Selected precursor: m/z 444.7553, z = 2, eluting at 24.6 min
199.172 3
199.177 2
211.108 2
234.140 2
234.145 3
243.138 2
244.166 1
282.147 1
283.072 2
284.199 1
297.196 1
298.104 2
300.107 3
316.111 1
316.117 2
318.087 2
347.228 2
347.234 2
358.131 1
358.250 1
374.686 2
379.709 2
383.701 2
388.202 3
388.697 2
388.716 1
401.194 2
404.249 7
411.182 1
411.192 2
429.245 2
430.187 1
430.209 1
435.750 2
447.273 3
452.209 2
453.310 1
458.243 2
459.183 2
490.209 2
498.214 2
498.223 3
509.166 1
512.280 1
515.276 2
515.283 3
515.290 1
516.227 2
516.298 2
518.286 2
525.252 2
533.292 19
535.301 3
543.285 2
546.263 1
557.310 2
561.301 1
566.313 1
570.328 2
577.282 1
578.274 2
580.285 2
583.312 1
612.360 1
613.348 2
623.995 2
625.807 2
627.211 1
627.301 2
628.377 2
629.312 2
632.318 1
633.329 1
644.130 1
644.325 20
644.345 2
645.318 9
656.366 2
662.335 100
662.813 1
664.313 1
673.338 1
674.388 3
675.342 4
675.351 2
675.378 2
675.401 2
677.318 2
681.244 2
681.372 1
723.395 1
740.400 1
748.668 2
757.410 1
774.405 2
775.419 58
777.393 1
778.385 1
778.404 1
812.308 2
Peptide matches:
1) IIEEGLSK (very high, 99%)
PTMs: none
Calculated monoisotopic mass: 887.4964 Da
Share of listed intensity explained: 57%
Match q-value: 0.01
Source protein: Imidazolonepropionase (NEF87_001146, A0ABY6HMX3)
Organism: Candidatus Lokiarchaeum
Stretches of unproven order: S7-K8
Annotation:
662.335 → y6
775.419 → y7
644.325 → y6-H2O
533.292 → y5
404.249 → y4
515.283 → y5-H2O
234.145 → y2
347.228 → y3
298.104 → int EEG-H2O
435.750 → precursor-H2O++
316.111 → int EEG
757.410 → y7-H2O

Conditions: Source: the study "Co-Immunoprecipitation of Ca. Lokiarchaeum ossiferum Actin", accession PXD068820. The sample derives from Candidatus Lokiarchaeum ossiferum. Digested with trypsin. Spectra from timsTOF HT.